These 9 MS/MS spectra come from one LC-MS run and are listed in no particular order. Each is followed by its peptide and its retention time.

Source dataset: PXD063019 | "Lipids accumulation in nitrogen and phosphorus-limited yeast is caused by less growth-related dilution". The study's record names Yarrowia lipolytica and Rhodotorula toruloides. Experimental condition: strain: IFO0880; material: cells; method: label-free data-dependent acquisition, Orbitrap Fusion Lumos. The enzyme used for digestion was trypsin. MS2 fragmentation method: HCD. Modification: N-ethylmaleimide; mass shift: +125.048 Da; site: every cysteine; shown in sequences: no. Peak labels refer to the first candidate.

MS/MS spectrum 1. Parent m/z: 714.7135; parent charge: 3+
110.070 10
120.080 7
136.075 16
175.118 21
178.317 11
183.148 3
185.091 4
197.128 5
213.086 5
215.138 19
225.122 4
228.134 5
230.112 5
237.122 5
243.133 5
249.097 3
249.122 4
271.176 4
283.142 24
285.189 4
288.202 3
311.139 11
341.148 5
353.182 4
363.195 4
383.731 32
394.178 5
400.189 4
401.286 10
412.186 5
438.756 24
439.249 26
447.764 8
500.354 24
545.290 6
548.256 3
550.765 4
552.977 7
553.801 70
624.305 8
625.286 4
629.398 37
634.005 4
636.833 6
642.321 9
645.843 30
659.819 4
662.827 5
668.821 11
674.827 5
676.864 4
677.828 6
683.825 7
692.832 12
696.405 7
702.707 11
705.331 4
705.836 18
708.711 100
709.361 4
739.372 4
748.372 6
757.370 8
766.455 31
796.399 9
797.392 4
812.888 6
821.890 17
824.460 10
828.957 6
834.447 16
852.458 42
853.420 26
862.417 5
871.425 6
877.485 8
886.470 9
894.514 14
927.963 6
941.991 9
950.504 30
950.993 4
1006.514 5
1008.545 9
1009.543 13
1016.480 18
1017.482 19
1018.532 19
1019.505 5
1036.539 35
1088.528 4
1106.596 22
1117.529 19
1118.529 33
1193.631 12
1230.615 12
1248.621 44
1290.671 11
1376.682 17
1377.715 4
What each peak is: 175.118 = y1; 288.202 = y2; 401.286 = y3; 500.354 = y4; 629.398 = y5; 766.455 = y6; 383.731 = y6 2+; 894.514 = y7; 447.764 = y7 2+; 1009.543 = y8; 1106.596 = y9; 553.801 = y9 2+; 1193.631 = y10; 1290.671 = y11; 645.843 = y11 2+; 828.957 = y14 2+; 886.470 = y15 2+; 950.504 = y16 2+; 634.005 = y16 3+; 243.133 = b2; 642.321 = b5; 739.372 = b6; 852.458 = b7; 1036.539 = b9; 1248.621 = b11; 1376.682 = b12; 757.370 = b13 2+; 821.890 = b14 2+; 871.425 = b15 2+; 927.963 = b16 2+; 271.176 = y2-NH3; 877.485 = y7-NH3; 438.756 = y7-H2O 2+; 439.249 = y7-NH3 2+; 545.290 = y9-NH3 2+; 636.833 = y11-H2O 2+; 941.991 = y16-NH3 2+; 225.122 = b2-H2O; 353.182 = b3-H2O; 624.305 = b5-H2O; 625.286 = b5-NH3; 834.447 = b7-H2O; 1018.532 = b9-H2O; 1019.505 = b9-NH3; 1230.615 = b11-H2O; 748.372 = b13-H2O 2+; 812.888 = b14-H2O 2+; 862.417 = b15-H2O 2+; 215.138 = a2; 824.460 = a7; 1008.545 = a9; 708.711 = precursor-H2O 3+; 185.091 = internal PS; 213.086 = internal PD; 341.148 = internal PDQ; 110.070 = Imm-H
Proposed peptides:
  ELQDRPIPSPDQHEVLIR	99%
Eluted at 49.7 min

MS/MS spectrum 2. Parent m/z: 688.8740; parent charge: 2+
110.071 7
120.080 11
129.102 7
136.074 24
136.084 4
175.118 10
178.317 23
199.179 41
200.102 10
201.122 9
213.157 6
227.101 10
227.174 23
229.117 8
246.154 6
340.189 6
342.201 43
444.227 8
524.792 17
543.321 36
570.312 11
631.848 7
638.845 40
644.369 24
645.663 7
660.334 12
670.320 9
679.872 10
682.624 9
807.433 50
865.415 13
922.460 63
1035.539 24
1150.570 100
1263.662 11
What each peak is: 175.118 = y1; 246.154 = y2; 543.321 = y5; 644.369 = y6; 807.433 = y7; 922.460 = y8; 1035.539 = y9; 1150.570 = y10; 1263.662 = y11; 227.174 = b2; 342.201 = b3; 570.312 = b5; 199.179 = a2; 679.872 = precursor-H2O 2+; 201.122 = internal SI; 229.117 = internal LD; 136.074 = Imm-Y
Proposed peptides:
  ILDLDYTPSIAR	99%
Eluted at 69.5 min

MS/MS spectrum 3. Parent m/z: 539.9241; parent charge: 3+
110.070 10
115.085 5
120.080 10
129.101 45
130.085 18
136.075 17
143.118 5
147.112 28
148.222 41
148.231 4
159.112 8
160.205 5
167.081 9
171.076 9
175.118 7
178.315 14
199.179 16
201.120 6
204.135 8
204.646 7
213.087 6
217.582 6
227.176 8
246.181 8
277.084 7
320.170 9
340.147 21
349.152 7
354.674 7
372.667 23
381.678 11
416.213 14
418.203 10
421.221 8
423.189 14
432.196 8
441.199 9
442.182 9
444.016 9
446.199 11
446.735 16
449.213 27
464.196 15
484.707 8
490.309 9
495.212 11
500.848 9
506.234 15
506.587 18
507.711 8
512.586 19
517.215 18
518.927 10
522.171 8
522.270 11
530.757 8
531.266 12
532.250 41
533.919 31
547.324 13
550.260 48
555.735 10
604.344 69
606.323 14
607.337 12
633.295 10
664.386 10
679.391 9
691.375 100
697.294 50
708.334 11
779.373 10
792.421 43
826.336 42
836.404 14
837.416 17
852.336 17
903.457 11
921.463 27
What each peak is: 147.112 = y1; 246.181 = y2; 547.324 = y5; 604.344 = y6; 691.375 = y7; 792.421 = y8; 921.463 = y9; 320.170 = b2; 449.213 = b3; 550.260 = b4; 697.294 = b5; 349.152 = b5 2+; 826.336 = b6; 464.196 = b7 2+; 507.711 = b8 2+; 129.101 = y1-H2O; 130.085 = y1-NH3; 903.457 = y9-H2O; 532.250 = b4-H2O; 633.295 = b5-CH4SO; 340.147 = b5-H2O 2+; 421.221 = a3; 533.919 = precursor-H2O 3+; 277.084 = internal M(+15.99)E; 120.080 = Imm-F; 136.075 = Imm-Y
Proposed peptides:
  RYETM(+15.99)ETSGGPFVK	99%
Eluted at 32.1 min

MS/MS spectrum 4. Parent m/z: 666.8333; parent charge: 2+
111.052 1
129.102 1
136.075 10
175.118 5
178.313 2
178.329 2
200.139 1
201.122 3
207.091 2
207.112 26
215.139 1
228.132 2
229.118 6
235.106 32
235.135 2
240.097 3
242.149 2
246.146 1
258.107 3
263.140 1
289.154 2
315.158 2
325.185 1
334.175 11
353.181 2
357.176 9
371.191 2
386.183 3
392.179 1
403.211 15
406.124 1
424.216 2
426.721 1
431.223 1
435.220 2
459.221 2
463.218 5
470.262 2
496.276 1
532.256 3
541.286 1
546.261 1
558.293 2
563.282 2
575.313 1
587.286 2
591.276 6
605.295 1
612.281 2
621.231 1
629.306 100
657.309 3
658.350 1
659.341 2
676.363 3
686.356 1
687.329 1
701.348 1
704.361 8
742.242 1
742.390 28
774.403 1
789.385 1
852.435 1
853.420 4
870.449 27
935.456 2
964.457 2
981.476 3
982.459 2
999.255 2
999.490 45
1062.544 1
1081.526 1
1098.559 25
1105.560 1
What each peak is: 175.118 = y1; 403.211 = y3; 532.256 = y4; 629.306 = y5; 315.158 = y5 2+; 742.390 = y6; 870.449 = y7; 999.490 = y8; 1098.559 = y9; 235.106 = b2; 334.175 = b3; 463.218 = b4; 591.276 = b5; 704.361 = b6; 386.183 = y3-NH3; 612.281 = y5-NH3; 852.435 = y7-H2O; 853.420 = y7-NH3; 426.721 = y7-H2O 2+; 981.476 = y8-H2O; 982.459 = y8-NH3; 1081.526 = y9-NH3; 686.356 = b6-H2O; 687.329 = b6-NH3; 207.112 = a2; 435.220 = a4; 563.282 = a5; 676.363 = a6; 201.122 = internal VE-CO; 229.118 = internal VE; 240.097 = internal EQ-H2O; 242.149 = internal QL; 258.107 = internal EQ; 263.140 = internal YV; 353.181 = internal EQL-H2O; 357.176 = internal VEQ; 371.191 = internal EQL; 392.179 = internal YVE; 470.262 = internal VEQL; 136.075 = Imm-Y
Proposed peptides:
  AYVEQLPEPMR	99%
Eluted at 53.4 min

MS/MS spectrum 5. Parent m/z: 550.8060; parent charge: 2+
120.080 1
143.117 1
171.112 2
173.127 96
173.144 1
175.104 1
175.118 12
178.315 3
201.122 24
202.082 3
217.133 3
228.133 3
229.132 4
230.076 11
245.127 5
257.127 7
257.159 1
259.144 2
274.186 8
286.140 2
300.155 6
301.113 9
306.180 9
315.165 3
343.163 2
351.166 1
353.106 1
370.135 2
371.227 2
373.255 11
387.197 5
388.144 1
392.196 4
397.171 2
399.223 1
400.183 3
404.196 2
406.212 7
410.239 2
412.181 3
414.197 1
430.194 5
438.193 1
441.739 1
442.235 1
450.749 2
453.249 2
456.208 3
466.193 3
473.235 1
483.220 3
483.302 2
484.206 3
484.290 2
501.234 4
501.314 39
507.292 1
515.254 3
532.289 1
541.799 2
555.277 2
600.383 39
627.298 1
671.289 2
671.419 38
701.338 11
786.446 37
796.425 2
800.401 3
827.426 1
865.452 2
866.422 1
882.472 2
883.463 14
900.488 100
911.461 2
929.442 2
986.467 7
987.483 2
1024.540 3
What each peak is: 175.118 = y1; 274.186 = y2; 373.255 = y3; 501.314 = y4; 600.383 = y5; 671.419 = y6; 786.446 = y7; 900.488 = y8; 450.749 = y8 2+; 507.292 = y9 2+; 201.122 = b2; 315.165 = b3; 430.194 = b4; 501.234 = b5; 827.426 = b8; 257.159 = y2-NH3; 483.302 = y4-H2O; 484.290 = y4-NH3; 882.472 = y8-H2O; 883.463 = y8-NH3; 441.739 = y8-H2O 2+; 442.235 = y8-NH3 2+; 412.181 = b4-H2O; 483.220 = b5-H2O; 484.206 = b5-NH3; 173.127 = a2; 473.235 = a5; 541.799 = precursor-H2O 2+; 143.117 = internal AV-CO; 171.112 = internal AV; 202.082 = internal ND-CO; 228.133 = internal LN; 230.076 = internal ND; 286.140 = internal DAV; 301.113 = internal NDA; 343.163 = internal LND; 400.183 = internal NDAV; 414.197 = internal LNDA
Proposed peptides:
  SLNDAVQVVR	99%
Eluted at 44.6 min

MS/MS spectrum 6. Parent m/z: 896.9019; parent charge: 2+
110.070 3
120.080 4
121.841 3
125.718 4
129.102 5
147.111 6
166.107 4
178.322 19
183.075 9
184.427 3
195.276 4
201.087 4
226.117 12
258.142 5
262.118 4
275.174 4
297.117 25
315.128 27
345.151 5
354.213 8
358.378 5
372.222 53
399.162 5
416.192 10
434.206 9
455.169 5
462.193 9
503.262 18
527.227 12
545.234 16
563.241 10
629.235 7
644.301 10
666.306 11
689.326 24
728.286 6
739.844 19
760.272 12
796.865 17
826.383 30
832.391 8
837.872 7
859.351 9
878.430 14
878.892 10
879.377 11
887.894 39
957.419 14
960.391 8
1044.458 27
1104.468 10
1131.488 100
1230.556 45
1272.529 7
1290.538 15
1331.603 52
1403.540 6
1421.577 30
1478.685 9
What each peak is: 147.111 = y1; 275.174 = y2; 372.222 = y3; 503.262 = y4; 689.326 = y6; 826.383 = y7; 957.419 = y8; 1044.458 = y9; 1131.488 = y10; 1230.556 = y11; 1331.603 = y12; 666.306 = y12 2+; 1478.685 = y13; 739.844 = y13 2+; 796.865 = y14 2+; 832.391 = y15 2+; 201.087 = b2; 315.128 = b3; 462.193 = b4; 563.241 = b5; 1104.468 = b10; 1290.538 = b12; 1421.577 = b13; 129.102 = y1-H2O; 258.142 = y2-NH3; 354.213 = y3-H2O; 183.075 = b2-H2O; 297.117 = b3-H2O; 545.234 = b5-H2O; 644.301 = b6-H2O; 1272.529 = b12-H2O; 887.894 = precursor-H2O 2+; 226.117 = internal PQ; 262.118 = internal NF; 455.169 = internal MHGE; 110.070 = Imm-H; 120.080 = Imm-F
Proposed peptides:
  EANFTVSSMHGEMPQK	99%
Eluted at 43.0 min

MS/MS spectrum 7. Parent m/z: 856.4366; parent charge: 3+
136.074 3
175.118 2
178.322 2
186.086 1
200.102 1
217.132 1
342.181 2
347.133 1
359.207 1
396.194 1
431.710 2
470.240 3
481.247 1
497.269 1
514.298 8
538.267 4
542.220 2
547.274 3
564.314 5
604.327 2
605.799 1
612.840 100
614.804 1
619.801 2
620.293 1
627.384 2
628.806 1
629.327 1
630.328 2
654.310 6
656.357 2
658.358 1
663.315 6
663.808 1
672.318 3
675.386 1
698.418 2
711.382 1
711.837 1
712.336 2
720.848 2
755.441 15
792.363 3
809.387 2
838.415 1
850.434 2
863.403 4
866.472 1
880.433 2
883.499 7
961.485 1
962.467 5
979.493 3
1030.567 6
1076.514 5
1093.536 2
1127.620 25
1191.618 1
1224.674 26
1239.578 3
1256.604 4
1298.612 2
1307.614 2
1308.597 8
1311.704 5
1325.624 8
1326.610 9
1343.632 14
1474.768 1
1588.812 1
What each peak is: 175.118 = y1; 514.298 = y4; 627.384 = y5; 698.418 = y6; 755.441 = y7; 883.499 = y8; 1030.567 = y9; 1127.620 = y10; 564.314 = y10 2+; 1224.674 = y11; 612.840 = y11 2+; 1311.704 = y12; 656.357 = y12 2+; 1474.768 = y13; 1588.812 = y14; 1191.618 = y22 2+; 186.086 = b2; 809.387 = b8; 880.433 = b9; 979.493 = b10; 1093.536 = b11; 547.274 = b11 2+; 1256.604 = b12; 628.806 = b12 2+; 1343.632 = b13; 720.848 = b14 2+; 497.269 = y4-NH3; 866.472 = y8-NH3; 604.327 = y11-NH3 2+; 542.220 = b6-NH3; 792.363 = b8-NH3; 396.194 = b8-H2O 2+; 863.403 = b9-NH3; 431.710 = b9-H2O 2+; 961.485 = b10-H2O; 962.467 = b10-NH3; 481.247 = b10-H2O 2+; 1076.514 = b11-NH3; 538.267 = b11-H2O 2+; 1239.578 = b12-NH3; 619.801 = b12-H2O 2+; 620.293 = b12-NH3 2+; 1325.624 = b13-H2O; 1326.610 = b13-NH3; 663.315 = b13-H2O 2+; 663.808 = b13-NH3 2+; 711.837 = b14-H2O 2+; 712.336 = b14-NH3 2+; 850.434 = precursor-H2O 3+; 200.102 = internal QA; 342.181 = internal PPF; 470.240 = internal PPFQ; 136.074 = Imm-Y
Proposed peptides:
  QGSSQALHAVNYSPPFQGALPLER	99%
Eluted at 69.7 min

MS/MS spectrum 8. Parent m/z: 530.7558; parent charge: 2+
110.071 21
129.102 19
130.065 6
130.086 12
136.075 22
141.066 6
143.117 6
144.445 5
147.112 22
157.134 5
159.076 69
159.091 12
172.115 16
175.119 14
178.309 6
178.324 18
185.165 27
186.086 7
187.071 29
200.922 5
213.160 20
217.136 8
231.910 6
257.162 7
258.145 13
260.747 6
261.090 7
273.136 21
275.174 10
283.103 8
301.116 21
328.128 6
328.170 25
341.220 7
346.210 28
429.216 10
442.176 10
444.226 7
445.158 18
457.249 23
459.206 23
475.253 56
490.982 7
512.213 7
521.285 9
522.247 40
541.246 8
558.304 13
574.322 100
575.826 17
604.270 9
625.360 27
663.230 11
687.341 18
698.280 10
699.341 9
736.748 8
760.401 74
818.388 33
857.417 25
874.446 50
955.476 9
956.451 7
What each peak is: 147.112 = y1; 275.174 = y2; 346.210 = y3; 475.253 = y4; 574.322 = y5; 760.401 = y6; 874.446 = y7; 187.071 = b2; 301.116 = b3; 129.102 = y1-H2O; 130.086 = y1-NH3; 257.162 = y2-H2O; 258.145 = y2-NH3; 857.417 = y7-NH3; 429.216 = y7-NH3 2+; 283.103 = b3-H2O; 698.280 = b6-NH3; 159.076 = a2; 522.247 = precursor-NH3 2+; 159.091 = Imm-W
Proposed peptides:
  DANWVEAQK	99%
Eluted at 33.5 min

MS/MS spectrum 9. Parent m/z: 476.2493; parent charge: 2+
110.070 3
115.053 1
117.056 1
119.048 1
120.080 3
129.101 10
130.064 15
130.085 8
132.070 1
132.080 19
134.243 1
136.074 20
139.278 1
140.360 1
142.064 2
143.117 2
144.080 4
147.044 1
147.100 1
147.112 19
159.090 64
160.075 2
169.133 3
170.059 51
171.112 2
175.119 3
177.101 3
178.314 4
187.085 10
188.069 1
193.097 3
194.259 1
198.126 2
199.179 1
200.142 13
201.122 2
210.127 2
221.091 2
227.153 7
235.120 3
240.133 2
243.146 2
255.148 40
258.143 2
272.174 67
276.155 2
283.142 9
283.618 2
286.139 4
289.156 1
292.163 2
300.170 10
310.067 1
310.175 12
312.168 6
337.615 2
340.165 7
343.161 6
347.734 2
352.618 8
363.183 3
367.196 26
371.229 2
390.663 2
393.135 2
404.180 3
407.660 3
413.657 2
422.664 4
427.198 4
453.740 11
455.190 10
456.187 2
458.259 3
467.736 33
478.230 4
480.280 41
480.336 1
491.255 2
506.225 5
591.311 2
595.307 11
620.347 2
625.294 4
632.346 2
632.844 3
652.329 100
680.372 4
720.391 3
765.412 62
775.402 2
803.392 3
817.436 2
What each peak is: 147.112 = y1; 310.175 = y2; 367.196 = y3; 480.280 = y4; 595.307 = y5; 652.329 = y6; 765.412 = y7; 300.170 = b2; 129.101 = y1-H2O; 130.085 = y1-NH3; 292.163 = y2-H2O; 289.156 = y5-H2O 2+; 272.174 = a2; 467.736 = precursor-NH3 2+; 143.117 = internal LG-CO; 171.112 = internal LG; 193.097 = internal GY-CO; 221.091 = internal GY; 286.139 = internal LGD; 343.161 = internal GDIG; 136.074 = Imm-Y; 159.090 = Imm-W
Proposed peptides:
  WLGDIGYK	99%
Eluted at 56.6 min